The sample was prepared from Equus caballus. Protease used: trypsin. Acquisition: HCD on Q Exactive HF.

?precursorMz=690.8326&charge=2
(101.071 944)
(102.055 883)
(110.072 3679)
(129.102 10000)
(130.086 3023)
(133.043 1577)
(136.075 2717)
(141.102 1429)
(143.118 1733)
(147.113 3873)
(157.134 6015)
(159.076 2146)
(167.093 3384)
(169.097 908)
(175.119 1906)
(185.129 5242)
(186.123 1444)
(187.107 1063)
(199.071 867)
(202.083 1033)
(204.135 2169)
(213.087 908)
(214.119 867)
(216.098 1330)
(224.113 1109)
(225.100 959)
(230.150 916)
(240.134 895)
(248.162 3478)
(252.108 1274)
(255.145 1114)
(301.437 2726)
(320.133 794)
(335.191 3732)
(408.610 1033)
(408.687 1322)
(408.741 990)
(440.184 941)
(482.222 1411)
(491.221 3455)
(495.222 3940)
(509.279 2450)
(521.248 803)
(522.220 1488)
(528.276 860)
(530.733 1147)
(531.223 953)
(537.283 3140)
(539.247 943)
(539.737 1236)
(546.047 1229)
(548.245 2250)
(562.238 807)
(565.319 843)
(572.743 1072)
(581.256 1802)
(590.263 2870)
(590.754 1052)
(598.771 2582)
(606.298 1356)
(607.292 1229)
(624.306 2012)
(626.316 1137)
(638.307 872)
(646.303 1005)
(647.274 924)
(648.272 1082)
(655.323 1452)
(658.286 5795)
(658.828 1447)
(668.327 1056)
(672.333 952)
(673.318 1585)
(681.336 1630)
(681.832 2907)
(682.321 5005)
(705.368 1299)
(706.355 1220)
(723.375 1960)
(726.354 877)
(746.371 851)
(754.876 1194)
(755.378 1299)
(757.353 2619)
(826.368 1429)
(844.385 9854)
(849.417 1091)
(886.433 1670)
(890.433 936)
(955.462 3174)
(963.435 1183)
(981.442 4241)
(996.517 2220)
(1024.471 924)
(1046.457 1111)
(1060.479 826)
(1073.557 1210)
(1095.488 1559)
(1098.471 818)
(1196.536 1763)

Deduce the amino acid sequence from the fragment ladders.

Converting the precursor at m/z 690.8326 (2+) to neutral mass gives 1379.651 Da.

y series | from C-terminus | start H2O + H+ (19.018):
y1 147.113: +128.095 = K
y2 248.162: +101.049 = T
y3 335.191: +87.029 = S
y4 495.222: +160.031 = C(+57.02)
y5 658.286: +163.064 = Y
y6 757.353: +99.067 = V
y7 844.385: +87.032 = S
y8 981.442: +137.057 = H
y9 1095.488: +114.046 = N
y10 1196.536: +101.048 = T
Remaining mass between the last y ion and MH+: 184.12 = maybe A + L/I; order not shown

Reading the b ions from the N-terminus, with a proton (1.007) as the start:
b2 185.129: +184.122 = maybe A + L/I; order not shown
b ion 537.283: +352.154 = an unresolved gap
b ion 624.306: +87.023 = S
b ion 723.375: +99.069 = V
b ion 886.433: +163.058 = Y
b ion 1046.457: +160.024 = C(+57.02)
Final b -> MH+ less water: 316.19 = an unresolved gap

So far the sequence reads {184.122}TNHSVYC[Carbamidomethyl]STK, with masses in place of the unread parts.

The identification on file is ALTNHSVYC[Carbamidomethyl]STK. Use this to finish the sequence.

AL accounts for the 184.122 gap (calc. 184.121).
Whole peptide: calculated 1379.650 Da, measured 1379.651.

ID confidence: very high, 99%
Annotation: Imm-H 110.072 | y1-H2O 129.102 | y1-NH3 130.086 | Imm-C(cam) 133.043 | Imm-Y 136.075 | y1 147.113 | a2 157.134 | internal SV-H2O 169.097 | b2 185.129 | internal SV 187.107 | internal TN 216.098 | internal NH-CO 224.113 | internal HS 225.100 | y2-H2O 230.150 | y2 248.162 | internal NH 252.108 | y3 335.191 | internal TNHS 440.184 | y8-H2O^2 482.222 | y8^2 491.221 | y4 495.222 | a5 509.279 | b5 537.283 | y9-H2O^2 539.247 | y9-NH3^2 539.737 | y9^2 548.245 | y10-NH3^2 590.263 | y10^2 598.771 | b6-H2O 606.298 | b6-NH3 607.292 | b6 624.306 | y11-H2O^2 646.303 | y11^2 655.323 | y5 658.286 | precursor-H2O^2 681.832 | precursor-NH3^2 682.321 | b7-H2O 705.368 | b7-NH3 706.355 | b7 723.375 | y6 757.353 | y7-H2O 826.368 | y7 844.385 | b8 886.433 | y8-H2O 963.435 | y8 981.442 | b9 1046.457 | y9 1095.488 | y10 1196.536